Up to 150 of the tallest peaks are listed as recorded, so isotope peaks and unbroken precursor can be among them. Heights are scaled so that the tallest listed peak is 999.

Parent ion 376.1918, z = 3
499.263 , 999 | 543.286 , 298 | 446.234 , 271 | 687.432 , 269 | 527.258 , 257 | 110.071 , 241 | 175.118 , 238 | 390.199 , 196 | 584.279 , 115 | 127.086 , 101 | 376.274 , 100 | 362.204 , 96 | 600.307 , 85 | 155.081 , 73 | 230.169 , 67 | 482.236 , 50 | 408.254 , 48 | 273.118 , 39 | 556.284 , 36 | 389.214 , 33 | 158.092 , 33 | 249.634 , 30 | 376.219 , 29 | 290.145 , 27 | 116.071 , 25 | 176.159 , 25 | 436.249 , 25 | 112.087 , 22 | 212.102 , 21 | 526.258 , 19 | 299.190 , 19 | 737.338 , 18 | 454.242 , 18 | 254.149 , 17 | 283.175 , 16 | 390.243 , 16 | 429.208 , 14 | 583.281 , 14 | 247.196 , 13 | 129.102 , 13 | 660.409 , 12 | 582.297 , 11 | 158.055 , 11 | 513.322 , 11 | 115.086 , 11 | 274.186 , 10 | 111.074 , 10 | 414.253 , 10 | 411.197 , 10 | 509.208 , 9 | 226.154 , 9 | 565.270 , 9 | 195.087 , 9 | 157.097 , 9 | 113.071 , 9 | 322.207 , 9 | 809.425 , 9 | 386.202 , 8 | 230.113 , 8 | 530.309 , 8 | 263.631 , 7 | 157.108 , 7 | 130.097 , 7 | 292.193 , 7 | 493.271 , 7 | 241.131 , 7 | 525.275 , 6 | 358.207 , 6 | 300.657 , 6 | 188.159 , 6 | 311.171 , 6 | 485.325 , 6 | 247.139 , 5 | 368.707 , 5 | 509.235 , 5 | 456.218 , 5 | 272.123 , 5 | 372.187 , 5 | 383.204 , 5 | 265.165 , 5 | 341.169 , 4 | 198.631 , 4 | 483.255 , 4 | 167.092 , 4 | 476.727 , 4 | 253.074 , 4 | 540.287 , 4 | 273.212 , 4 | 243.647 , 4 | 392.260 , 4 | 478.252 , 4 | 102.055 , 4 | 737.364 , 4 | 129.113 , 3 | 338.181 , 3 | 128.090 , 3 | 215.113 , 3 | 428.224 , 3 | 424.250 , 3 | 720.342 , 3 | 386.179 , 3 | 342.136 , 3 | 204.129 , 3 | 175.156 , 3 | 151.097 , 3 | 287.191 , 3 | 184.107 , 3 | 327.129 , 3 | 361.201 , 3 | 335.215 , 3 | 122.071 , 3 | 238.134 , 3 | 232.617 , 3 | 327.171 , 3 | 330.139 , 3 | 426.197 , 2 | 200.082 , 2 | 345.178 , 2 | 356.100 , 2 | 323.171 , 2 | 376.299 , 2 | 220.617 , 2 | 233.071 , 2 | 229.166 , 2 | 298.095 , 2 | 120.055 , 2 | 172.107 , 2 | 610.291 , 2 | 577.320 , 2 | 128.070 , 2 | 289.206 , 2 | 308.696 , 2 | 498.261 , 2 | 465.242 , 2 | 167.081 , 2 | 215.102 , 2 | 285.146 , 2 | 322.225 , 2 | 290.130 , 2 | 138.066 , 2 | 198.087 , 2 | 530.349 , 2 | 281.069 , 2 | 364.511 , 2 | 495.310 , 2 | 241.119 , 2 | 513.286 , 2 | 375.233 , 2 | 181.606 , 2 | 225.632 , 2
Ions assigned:
m/z 175.12: y1 +R
m/z 290.15: y2 +D
m/z 389.21: y3 +V
m/z 446.23: y4 +G
m/z 543.29: y5 +P
m/z 600.31: y6 +G
m/z 300.66: y6++
m/z 737.36: y7 +H
m/z 390.20: b1 +(tmt)-C(cam)
m/z 527.26: b2 +H
m/z 584.28: b3 +G
m/z 341.17: b4++ +P
m/z 476.73: b7++ +GVD
m/z 157.11: y1-H2O
m/z 158.09: y1-NH3
m/z 273.12: y2-NH3
m/z 372.19: y3-NH3
m/z 428.22: y4-H2O
m/z 429.21: y4-NH3
m/z 525.28: y5-H2O
m/z 526.26: y5-NH3
m/z 263.63: y5-NH3++
m/z 582.30: y6-H2O
m/z 583.28: y6-NH3
m/z 720.34: b5-H2O
m/z 362.20: a1
m/z 499.26: a2
m/z 556.28: a3
m/z 127.09: int(GP-CO)
m/z 129.10: int(GV-CO)
m/z 155.08: int(GP)
m/z 157.10: int(GV)
m/z 167.09: int(HG-CO)
m/z 195.09: int(HG)
m/z 212.10: int(GPG)
m/z 215.10: int(VD)
m/z 254.15: int(PGV)
m/z 272.12: int(GVD)
m/z 311.17: int(GPGV)
m/z 110.07: H immonium
m/z 112.09: R-NH3 immonium
m/z 129.11: R immonium
m/z 230.17: tag ion
m/z 111.07: H immonium 13C
m/z 128.09: int(GP-CO) 13C
Putative peptide: (tmt)-C(cam)HGPGVDR - very high, 99%
Modifications: a TMT 6/10/11-plex tag on the N-terminus and carbamidomethylation on C1
Error: -1.5 ppm
Matched intensity: 76%
Source protein: Calponin-homology (CH) domain-containing protein (NEMVEDRAFT_v1g239614, A7RNL3)
Position in protein: 1676-1683
Neutral mass: 1125.554 Da

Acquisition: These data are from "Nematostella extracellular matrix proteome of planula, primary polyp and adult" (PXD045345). Organism of origin: Nematostella vectensis. Sample details: material: decellularized mesoglea (extracellular matrix). Peptides were produced with trypsin as the protease. What were the spectra measured on? Q Exactive.